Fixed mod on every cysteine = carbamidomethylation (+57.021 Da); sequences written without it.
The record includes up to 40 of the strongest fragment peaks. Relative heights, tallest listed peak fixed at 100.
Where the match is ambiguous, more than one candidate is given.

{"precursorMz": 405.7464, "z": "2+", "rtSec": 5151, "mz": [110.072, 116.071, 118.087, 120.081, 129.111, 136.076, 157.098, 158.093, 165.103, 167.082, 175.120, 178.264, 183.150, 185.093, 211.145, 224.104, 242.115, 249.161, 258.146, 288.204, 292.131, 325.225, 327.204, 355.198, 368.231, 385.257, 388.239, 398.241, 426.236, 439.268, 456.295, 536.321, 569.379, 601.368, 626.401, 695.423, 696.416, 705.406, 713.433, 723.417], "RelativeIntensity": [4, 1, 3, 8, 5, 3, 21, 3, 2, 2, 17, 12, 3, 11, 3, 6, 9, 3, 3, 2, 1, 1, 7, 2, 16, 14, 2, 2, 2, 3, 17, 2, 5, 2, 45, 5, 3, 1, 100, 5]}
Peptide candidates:
#1 PSGLAPLR | 0.99
Monoisotopic mass: 809.4759 Da | Error: +2.8 ppm | Share of listed intensity explained: 83% | Bond coverage: 7 of 7 | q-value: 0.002 | Protein's organism: Rhizobium etli | Observed mass: 809.478 Da
Matched peaks:
| m/z | ion |
|---|---|
| 157.098 | a2 |
| 158.093 | y1-17 |
| 167.082 | b2-18 |
| 175.120 | y1 |
| 183.150 | int. PL-28 |
| 185.093 | b2 |
| 211.145 | int. PL |
| 224.104 | b3-18 |
| 242.115 | b3 |
| 258.146 | int. SGL |
| 288.204 | y2 |
| 327.204 | a4 |
| 355.198 | b4 |
| 368.231 | y3-17 |
| 385.257 | y3 |
| 398.241 | a5 |
| 426.236 | b5 |
| 439.268 | y4-17 |
| 456.295 | y4 |
| 569.379 | y5 |
| 626.401 | y6 |
| 695.423 | y7-18 |
| 713.433 | y7 |

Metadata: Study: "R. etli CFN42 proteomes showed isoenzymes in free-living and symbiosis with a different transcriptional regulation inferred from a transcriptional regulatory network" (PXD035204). Species of origin: Rhizobium etli CFN 42. Proteins were cut into peptides with trypsin. Spectra were acquired by HCD fragmentation; the instrument was LTQ.